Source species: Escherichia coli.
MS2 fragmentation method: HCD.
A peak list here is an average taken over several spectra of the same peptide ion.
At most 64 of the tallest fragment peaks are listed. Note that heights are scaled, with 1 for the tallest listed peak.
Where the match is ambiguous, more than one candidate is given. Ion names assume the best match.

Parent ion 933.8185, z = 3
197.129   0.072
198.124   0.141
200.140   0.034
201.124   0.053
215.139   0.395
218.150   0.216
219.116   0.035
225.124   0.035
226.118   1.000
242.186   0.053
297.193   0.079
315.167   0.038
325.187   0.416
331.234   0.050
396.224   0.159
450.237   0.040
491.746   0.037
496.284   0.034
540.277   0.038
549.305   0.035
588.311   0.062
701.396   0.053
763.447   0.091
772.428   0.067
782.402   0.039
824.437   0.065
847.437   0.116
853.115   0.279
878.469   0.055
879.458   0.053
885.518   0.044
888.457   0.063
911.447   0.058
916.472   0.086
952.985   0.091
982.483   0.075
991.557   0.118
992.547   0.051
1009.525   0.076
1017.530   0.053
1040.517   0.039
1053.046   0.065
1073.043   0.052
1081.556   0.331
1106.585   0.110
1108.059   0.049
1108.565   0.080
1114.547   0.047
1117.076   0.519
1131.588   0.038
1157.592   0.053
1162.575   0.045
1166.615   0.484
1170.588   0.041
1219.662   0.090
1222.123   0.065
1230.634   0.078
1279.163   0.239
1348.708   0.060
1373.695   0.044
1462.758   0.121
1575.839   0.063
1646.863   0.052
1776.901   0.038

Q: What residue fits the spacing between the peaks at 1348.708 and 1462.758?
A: Observed 114.050, residue mass 114.043, matched to asparagine (N).

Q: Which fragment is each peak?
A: y2 +KA at 218.150 | y3 +L at 331.234 | y6 +REF at 763.447 | y7 +D at 878.469 | y8 +L at 991.557 | y8^2 at 496.284 | y9 +D at 1106.585 | y10 +L at 1219.662 | y11 +E at 1348.708 | y12 +N at 1462.758 | y13 +L at 1575.839 | y14 +A at 1646.863 | y15^2 +E at 888.457 | y16^2 +E at 952.985 | y17^2 +L at 1009.525 | y18^2 +S at 1053.046 | y19^2 +G at 1081.556 | y20^2 +A at 1117.076 | y21^2 +V at 1166.615 | y22^2 +Q at 1230.634 | y23^2 +P at 1279.163 | y23^3 at 853.115 | b8 at 782.402 | y2-H2O at 200.140 | y2-NH3 at 201.124 | y15-H2O^2 at 879.458 | y19-NH3^2 at 1073.043 | y20-H2O^2 at 1108.059 | y20-NH3^2 at 1108.565 | y21-H2O^2 at 1157.592 | y22-NH3^2 at 1222.123 | b2-H2O at 225.124 | b4-H2O at 450.237 | b5-H2O at 549.305 | a2 at 215.139 | int PQ-CO at 198.124 | int PQ at 226.118 | int LK at 242.186 | int VAGS at 315.167 | int PQV at 325.187 | int PQVA at 396.224 | int PQVAGS at 540.277 | y8 iso1 at 992.547

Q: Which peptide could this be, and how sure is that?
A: EIPQVAGSLEEALNELDLDREFLKA (secure)